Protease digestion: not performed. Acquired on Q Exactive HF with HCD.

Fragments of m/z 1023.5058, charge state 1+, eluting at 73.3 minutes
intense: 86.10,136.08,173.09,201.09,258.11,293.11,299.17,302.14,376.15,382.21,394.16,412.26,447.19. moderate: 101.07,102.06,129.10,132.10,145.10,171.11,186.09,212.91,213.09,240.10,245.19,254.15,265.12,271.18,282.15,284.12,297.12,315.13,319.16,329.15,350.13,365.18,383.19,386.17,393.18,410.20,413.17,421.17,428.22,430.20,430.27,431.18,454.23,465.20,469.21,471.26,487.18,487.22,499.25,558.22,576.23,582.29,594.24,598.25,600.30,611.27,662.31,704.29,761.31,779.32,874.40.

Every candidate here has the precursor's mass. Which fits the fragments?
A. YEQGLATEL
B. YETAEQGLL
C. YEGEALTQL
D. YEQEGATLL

Best fit: B
Counting the matched b and y ions gives 4 for A, 8 for B, 3 for C and 5 for D.

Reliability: almost certain
Fragment matches: 86.10 is imm L/I; 101.07 is imm Q; 102.06 is imm E; 132.10 is y1; 136.08 is imm Y; 245.19 is y2; 265.12 is a2; 284.12 is ETA-H2O internal; 293.11 is b2; 297.12 is EQG-H2O internal; 299.17 is QGL internal; 302.14 is ETA internal; 315.13 is EQG internal; 329.15 is AEQ internal; 386.17 is AEQG internal; 394.16 is b3; 412.26 is y4-H2O; 428.22 is EQGL internal; 430.20 is TAEQ internal; 430.27 is y4; 431.18 is ETAE internal; 447.19 is b4-H2O; 465.20 is b4; 576.23 is b5-H2O; 594.24 is b5; 704.29 is b6-H2O; 761.31 is b7-H2O; 779.32 is b7; 874.40 is b8-H2O